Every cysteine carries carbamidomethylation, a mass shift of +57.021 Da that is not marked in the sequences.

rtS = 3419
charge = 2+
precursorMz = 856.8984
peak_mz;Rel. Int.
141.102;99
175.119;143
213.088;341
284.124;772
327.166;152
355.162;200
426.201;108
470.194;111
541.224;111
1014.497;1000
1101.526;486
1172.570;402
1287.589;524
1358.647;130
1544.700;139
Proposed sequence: APDAADASPDLEAQWR 0.99
Calculated mass: 1711.7802 Da; Intensity explained: 98%; Cleavages seen: 8 of 15; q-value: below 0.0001; Observed mass: 1711.782 Da; Residues the ladder does not order: A1-P2, P9-W15
Assignments:
| m/z | ion |
|---|---|
| 175.119 | y1 |
| 1014.497 | y8 |
| 1101.526 | y9 |
| 1172.570 | y10 |
| 1287.589 | y11 |
| 1358.647 | y12 |
| 1544.700 | y14 |
| 284.124 | b3 |
| 355.162 | b4 |
| 426.201 | b5 |
| 541.224 | b6 |
| 141.102 | a2 |
| 327.166 | a4 |
| 213.088 | internal PD |

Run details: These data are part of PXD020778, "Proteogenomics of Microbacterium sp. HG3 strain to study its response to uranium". This sample is of Microbacterium sp. origin. Sample conditions: strain: HG3. Protease for the digest: trypsin. Tandem mass spectra were obtained on Q Exactive HF.